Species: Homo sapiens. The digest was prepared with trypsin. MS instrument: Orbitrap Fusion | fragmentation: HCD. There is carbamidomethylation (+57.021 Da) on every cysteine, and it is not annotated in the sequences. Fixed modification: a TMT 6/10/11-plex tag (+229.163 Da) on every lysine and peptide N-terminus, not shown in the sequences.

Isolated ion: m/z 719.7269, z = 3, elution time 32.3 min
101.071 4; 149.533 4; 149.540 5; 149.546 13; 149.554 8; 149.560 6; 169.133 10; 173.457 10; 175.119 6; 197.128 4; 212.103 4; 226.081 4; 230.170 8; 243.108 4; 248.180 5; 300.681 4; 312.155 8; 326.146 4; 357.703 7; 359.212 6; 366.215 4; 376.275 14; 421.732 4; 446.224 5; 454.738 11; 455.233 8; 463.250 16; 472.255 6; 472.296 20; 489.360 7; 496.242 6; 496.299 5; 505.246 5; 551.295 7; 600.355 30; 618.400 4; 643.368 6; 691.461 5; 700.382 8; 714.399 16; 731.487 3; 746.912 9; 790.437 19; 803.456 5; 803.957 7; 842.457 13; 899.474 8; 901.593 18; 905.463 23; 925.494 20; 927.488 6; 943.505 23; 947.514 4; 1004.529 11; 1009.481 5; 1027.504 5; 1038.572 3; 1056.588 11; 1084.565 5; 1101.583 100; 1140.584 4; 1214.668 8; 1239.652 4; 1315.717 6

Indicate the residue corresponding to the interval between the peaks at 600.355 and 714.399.
Gap 114.044: asparagine (N), residue mass 114.043.

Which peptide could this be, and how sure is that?
EIQNQTLPVDFFAHLR - 99%

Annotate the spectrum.
101.071: imm(Q), 169.133: int PV-CO, 175.119: y1, 197.128: int PV, 230.170: whole tag, 243.108: int QN, 312.155: int PVD, 359.212: b1, 472.296: b2, 496.299: y4, 551.295: y9++, 600.355: b3, 643.368: y5, 714.399: b4, 790.437: y6, 842.457: b5, 905.463: y7, 925.494: b6-H2O, 943.505: b6, 1004.529: y8, 1038.572: b7-H2O, 1056.588: b7, 1084.565: y9-NH3, 1101.583: y9, 1214.668: y10, 1315.717: y11

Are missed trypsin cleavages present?
No, none.

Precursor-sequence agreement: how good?
Error +0.3 ppm vs. calculated m/z 719.7267.

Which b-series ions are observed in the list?
b1, b2, b3, b4, b5, b6 and b7.

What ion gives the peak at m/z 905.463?
Peak m/z 905.463 -> y7: the last 7 residues (DFFAHLR), charge 1+.